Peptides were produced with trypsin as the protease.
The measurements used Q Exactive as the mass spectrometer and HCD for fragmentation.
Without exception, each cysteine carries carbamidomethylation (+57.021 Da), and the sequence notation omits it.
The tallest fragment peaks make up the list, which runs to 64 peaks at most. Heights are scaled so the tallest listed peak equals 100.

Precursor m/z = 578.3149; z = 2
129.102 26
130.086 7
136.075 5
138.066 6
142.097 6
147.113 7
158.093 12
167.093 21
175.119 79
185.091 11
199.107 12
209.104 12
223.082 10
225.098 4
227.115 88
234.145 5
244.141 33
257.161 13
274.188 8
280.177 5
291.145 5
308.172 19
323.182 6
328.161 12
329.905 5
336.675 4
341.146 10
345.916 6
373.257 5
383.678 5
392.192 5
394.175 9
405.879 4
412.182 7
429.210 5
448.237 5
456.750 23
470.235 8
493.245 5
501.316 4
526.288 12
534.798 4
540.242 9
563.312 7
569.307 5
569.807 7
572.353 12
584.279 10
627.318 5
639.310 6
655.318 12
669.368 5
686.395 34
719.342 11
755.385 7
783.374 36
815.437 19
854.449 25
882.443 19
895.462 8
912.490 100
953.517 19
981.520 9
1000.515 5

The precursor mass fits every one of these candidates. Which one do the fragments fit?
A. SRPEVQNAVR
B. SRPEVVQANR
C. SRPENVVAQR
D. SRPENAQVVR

Choice D, SRPENAQVVR. Matched b and y ions: 12 for A, 10 for B, 11 for C and 19 for D.

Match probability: 99%
Explained peaks:
* 158.09 = y1-NH3
* 175.12 = y1
* 227.12 = b2-NH3
* 244.14 = b2
* 257.16 = y2-NH3
* 274.19 = y2
* 323.18 = b3-H2O
* 328.16 = b6 2+
* 341.15 = int(PEN)
* 373.26 = y3
* 383.68 = b7-NH3 2+
* 392.19 = b7 2+
* 412.18 = int(PENA)
* 448.24 = y8-NH3 2+
* 456.75 = y8 2+
* 470.24 = b4
* 501.32 = y4
* 526.29 = y9-NH3 2+
* 534.80 = y9 2+
* 540.24 = int(PENAQ)
* 569.31 = parent-H2O 2+
* 569.81 = parent-NH3 2+
* 572.35 = y5
* 584.28 = b5
* 627.32 = a6
* 639.31 = int(PENAQV)
* 655.32 = b6
* 669.37 = y6-NH3
* 686.40 = y6
* 755.39 = a7
* 783.37 = b7
* 815.44 = y7
* 854.45 = a8
* 882.44 = b8
* 895.46 = y8-NH3
* 912.49 = y8
* 953.52 = a9
* 981.52 = b9